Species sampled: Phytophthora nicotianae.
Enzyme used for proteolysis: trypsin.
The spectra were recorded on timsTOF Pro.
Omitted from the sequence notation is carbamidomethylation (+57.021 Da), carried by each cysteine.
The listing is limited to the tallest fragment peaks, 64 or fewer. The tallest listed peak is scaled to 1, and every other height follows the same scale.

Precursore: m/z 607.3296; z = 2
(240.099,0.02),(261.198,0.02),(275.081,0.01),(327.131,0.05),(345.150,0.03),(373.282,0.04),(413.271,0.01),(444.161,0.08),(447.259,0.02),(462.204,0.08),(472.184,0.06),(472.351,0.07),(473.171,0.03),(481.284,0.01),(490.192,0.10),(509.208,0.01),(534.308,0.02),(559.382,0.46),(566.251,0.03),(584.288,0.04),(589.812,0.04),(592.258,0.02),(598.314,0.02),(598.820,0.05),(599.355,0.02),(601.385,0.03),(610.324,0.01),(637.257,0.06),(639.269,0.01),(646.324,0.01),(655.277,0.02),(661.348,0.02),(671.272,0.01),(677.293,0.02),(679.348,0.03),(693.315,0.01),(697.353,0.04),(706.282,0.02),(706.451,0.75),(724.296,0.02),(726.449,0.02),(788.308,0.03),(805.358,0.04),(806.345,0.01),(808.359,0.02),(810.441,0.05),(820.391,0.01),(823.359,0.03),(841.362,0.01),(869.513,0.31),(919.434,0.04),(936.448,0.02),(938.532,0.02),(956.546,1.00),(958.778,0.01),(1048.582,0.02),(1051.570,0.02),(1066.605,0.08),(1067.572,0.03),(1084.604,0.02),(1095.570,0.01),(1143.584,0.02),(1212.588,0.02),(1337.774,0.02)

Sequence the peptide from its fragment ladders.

A precursor at m/z 607.3296 with charge 2+ means a neutral mass of 1212.645 Da.

Beginning at water plus a proton (19.018), read the y ions from the C-terminus:
y(n) 373.282: +354.264 = a stretch that the mass alone does not identify
y(n) 472.351: +99.069 = V
y(n) 559.382: +87.031 = S
y(n) 706.451: +147.069 = F
y(n) 869.513: +163.062 = Y
y(n) 956.546: +87.033 = S
y(n) 1084.604: +128.058 = Q
Step from the final y ion to the whole peptide (MH+): 129.05 = E

Together the steps give EQSYFSV(354.264 Da), with each open stretch written as its mass.

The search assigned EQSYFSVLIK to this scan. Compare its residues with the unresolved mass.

LIK accounts for the 354.264 gap (calc. 354.263).
Whole peptide: calculated 1212.639 Da, measured 1212.645.

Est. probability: 99%
Peak identities: 240.099 = b2-H2O; 327.131 = b3-H2O; 373.282 = y3; 447.259 = int FSVL; 472.351 = y4; 490.192 = b4-H2O; 559.382 = y5; 598.820 = p-NH3(2+); 637.257 = b5-H2O; 655.277 = b5; 706.451 = y6; 724.296 = b6-H2O; 823.359 = b7-H2O; 869.513 = y7; 936.448 = b8-H2O; 938.532 = y8-H2O; 956.546 = y8; 1067.572 = y9-NH3; 1084.604 = y9